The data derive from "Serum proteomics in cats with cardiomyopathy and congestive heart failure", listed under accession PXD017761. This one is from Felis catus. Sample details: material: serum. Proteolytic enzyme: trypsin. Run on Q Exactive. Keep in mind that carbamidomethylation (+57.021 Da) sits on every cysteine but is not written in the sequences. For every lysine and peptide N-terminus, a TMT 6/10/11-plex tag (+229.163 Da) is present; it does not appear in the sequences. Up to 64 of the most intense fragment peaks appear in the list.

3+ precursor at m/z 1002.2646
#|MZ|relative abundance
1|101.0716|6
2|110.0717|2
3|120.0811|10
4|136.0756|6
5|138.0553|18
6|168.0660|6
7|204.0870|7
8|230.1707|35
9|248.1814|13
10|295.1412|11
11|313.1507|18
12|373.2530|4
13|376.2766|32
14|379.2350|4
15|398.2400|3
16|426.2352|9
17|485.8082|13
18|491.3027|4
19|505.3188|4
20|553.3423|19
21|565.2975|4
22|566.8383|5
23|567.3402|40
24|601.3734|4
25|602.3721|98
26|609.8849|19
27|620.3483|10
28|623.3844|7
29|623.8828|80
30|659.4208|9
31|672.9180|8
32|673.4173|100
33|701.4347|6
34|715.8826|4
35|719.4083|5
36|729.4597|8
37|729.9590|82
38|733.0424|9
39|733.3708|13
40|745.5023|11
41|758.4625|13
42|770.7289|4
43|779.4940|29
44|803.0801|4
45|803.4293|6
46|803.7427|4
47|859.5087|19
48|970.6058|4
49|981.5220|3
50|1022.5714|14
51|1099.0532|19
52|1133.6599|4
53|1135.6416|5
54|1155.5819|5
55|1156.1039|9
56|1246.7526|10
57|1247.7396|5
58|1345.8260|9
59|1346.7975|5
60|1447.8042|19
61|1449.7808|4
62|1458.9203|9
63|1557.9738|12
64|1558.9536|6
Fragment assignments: 101.0716 is imm. Q, 136.0756 is imm. Y, 230.1707 is cleaved tag, 295.1412 is int(PSQ-H2O), 313.1507 is int(PSQ), 373.2530 is b_3 2+, 376.2766 is y_1, 426.2352 is int(PSQL), 485.8082 is b_5 2+, 505.3188 is y_2, 567.3402 is b_6 2+, 602.3721 is y_3, 623.8828 is b_7 2+, 673.4173 is b_8 2+, 701.4347 is y_4, 729.9590 is b_9 2+, 745.5023 is b_3, 758.4625 is y_5, 779.4940 is b_10 2+, 859.5087 is y_6, 970.6058 is b_5, 1022.5714 is y_7, 1246.7526 is b_7, 1345.8260 is b_8, 1447.8042 is y_11, 1458.9203 is b_9, 1557.9738 is b_10
Likeliest peptide: ASKPQYLVLVPSQLYTGVPEK, 0.99
Chemical formula: C132[13C]12H233N28[15N]3O37; Precursor mass error: +3.4 ppm; Explained intensity: 72%; Bonds covered: 14 of 20; Protein match: Pregnancy zone protein-like (PZP, A0ABI7YCX2); Position in protein: 25-45; Precursor neutral mass: 3003.772 Da; Cleavage: one end was not made by the enzyme; Order taken from the database: A1-K3, P4-Q5, P11-L14